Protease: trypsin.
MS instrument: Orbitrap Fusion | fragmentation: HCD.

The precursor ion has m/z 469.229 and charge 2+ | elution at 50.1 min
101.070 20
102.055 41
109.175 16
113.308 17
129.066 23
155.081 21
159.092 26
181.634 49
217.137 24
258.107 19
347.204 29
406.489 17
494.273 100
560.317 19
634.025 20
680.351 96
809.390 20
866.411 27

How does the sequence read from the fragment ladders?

The neutral mass calculated from the precursor m/z 469.229 and charge 2+ is 936.443 Da.

Take water plus a proton (19.018) as the start and read the y series from the C-terminus:
y? 347.204: +328.186 = a gap (residues unknown)
y? 494.273: +147.069 = F
y? 680.351: +186.078 = W
y? 809.390: +129.039 = E
y? 866.411: +57.021 = G
From the final y ion to the full peptide (MH+): 71.04 = A

b ions, from the N-terminus, starting at a proton (1.007):
b? 129.066: +128.059 = a mass that would fit Q, or A + G
b? 258.107: +129.041 = E

What the steps support is AGEWF[gap 328.186]; they leave the rest open.

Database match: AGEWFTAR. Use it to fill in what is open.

Gap 328.186 -> TAR (328.186)
Its calculated mass is 936.445 Da, and the precursor gives 936.443.

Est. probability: 99%
Marked peaks:
mz,ion
101.070,a2
102.055,immonium E
129.066,b2
159.092,immonium W
258.107,b3
347.204,y3
494.273,y4
680.351,y5
809.390,y6
866.411,y7